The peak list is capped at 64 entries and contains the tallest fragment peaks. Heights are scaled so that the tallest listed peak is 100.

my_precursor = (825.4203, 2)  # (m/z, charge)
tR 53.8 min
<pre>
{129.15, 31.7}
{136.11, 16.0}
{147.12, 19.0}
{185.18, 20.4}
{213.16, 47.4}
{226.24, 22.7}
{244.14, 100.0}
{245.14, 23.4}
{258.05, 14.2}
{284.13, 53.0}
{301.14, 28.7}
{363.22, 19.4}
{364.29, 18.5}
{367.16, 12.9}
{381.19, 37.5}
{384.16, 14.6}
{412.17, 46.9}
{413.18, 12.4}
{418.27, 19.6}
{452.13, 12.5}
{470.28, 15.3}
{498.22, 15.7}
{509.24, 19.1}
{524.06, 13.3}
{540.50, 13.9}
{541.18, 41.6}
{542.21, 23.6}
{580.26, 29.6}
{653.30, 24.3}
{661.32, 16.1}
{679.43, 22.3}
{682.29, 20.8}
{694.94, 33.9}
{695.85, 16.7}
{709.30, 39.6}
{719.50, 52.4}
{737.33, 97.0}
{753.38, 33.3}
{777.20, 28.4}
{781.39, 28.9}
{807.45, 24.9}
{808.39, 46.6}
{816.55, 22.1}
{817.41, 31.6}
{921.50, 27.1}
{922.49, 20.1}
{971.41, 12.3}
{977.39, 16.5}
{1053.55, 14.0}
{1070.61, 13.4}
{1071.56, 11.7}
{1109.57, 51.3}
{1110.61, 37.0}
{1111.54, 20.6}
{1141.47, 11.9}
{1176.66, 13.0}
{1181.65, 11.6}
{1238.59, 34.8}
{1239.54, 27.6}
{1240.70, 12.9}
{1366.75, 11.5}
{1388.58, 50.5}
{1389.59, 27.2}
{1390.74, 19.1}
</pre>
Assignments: 147.12 y1 +K, 244.14 y2 +P, 381.19 y3 +H, 509.24 y4 +K, 679.43 y6 +VA, 808.39 y7 +E, 921.50 y8 +L, 1109.57 y10 +GM, 1238.59 y11 +E, 1366.75 y12 +Q, 719.50 y13 2+ +A, 213.16 b2 +PD, 284.13 b3 +A, 412.17 b4 +Q, 541.18 b5 +E, 971.41 b9, 1141.47 b11 +VA, 129.15 y1-H2O, 363.22 y3-H2O, 661.32 y6-H2O, 1388.58 b13-H2O, 185.18 a2, 384.16 a4, 580.26 y5 or b6-H2O, 816.55 precursor-H2O 2+, 413.18 b4 isotope, 922.49 y8 isotope, 1110.61 y10 isotope, 1239.54 y11 isotope
Possible sequences:
  PDAQEGMLEVAKHPK, confident, 99%
Modified residues: none | Mass error: +1.1 ppm | Bonds covered: 11 of 14 | Precursor neutral mass: 1648.826 Da | Termini: one end was not made by the enzyme | Order taken from the database: P1-D2, G6-M7, V10-A11

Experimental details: Species sampled: Xenopus laevis. The sample: material: egg extract; extract: biotinylated H3.3 N-terminal tail peptide pull-down, streptavidin beads. Protease used: trypsin. The peptide ions were fragmented by HCD; the mass spectrometer was Orbitrap Fusion. Fragments were measured at unit resolution, so match them within 0.5 m/z.